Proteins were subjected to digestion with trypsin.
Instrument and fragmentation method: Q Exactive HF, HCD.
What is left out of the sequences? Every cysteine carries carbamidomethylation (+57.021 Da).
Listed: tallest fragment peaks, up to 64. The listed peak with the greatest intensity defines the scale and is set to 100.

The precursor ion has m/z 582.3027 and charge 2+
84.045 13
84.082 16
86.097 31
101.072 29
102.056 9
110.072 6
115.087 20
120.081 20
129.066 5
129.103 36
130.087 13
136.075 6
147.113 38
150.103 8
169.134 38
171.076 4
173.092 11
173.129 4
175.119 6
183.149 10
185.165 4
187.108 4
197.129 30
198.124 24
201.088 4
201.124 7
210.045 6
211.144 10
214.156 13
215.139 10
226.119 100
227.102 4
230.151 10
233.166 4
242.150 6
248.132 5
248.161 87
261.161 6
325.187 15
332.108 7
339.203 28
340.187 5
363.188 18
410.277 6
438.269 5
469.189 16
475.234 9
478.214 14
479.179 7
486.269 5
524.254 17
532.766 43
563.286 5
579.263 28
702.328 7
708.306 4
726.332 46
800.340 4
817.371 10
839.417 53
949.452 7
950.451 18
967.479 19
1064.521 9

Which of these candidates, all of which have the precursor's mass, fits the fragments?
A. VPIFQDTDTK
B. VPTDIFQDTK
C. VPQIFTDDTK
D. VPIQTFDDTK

Final answer: C, VPQIFTDDTK. In terms of matched b and y ions, the counts are 8 for A, 7 for B, 13 for C and 10 for D.

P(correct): 0.99
Marked peaks: 147.113 = y(1), 248.161 = y(2), 363.188 = y(3), 478.214 = y(4), 579.263 = y(5), 726.332 = y(6), 839.417 = y(7), 967.479 = y(8), 1064.521 = y(9), 532.766 = y(9)^2+, 197.129 = b(2), 325.187 = b(3), 438.269 = b(4), 129.103 = y(1)-H2O, 130.087 = y(1)-NH3, 230.151 = y(2)-H2O, 950.451 = y(8)-NH3, 475.234 = y(8)-H2O^2+, 524.254 = y(9)-NH3^2+, 169.134 = a(2), 410.277 = a(4), 198.124 = internal-PQ-CO, 214.156 = internal-QI-CO, 226.119 = internal-PQ, 233.166 = internal-IF-CO, 242.150 = internal-QI, 261.161 = internal-IF, 332.108 = internal-TDD, 339.203 = internal-PQI, 479.179 = internal-FTDD, 486.269 = internal-PQIF, 84.045 = imm(Q-NH3), 84.082 = imm(K-NH3), 86.097 = imm(L/I), 101.072 = imm(Q), 120.081 = imm(F)